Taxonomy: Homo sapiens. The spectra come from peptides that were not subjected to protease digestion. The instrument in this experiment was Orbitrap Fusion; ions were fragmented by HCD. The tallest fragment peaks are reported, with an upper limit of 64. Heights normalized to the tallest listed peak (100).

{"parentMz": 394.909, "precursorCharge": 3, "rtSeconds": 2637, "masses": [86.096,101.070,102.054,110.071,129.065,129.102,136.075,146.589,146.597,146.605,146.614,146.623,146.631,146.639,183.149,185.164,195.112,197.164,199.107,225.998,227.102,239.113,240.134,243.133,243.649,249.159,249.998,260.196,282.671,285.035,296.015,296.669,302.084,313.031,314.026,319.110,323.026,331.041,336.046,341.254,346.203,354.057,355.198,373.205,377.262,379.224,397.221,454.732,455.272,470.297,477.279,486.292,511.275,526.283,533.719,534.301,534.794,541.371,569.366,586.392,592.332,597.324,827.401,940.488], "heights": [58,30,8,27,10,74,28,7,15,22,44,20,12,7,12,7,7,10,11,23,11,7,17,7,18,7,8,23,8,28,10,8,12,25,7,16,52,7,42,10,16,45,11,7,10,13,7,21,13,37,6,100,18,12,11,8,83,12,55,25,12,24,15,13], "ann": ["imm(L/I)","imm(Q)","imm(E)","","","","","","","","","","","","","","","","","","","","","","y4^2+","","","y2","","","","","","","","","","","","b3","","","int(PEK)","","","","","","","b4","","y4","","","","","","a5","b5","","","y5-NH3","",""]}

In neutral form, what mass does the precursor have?
Neutral mass: 1181.705 Da; formula: (m/z − 1.00728) × 3.

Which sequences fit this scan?
KVLEVQPEKL (99%)

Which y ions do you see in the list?
y2 and y4.

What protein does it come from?
Pumilio homolog 3 (PUM3, Q15397), residues 293 to 302.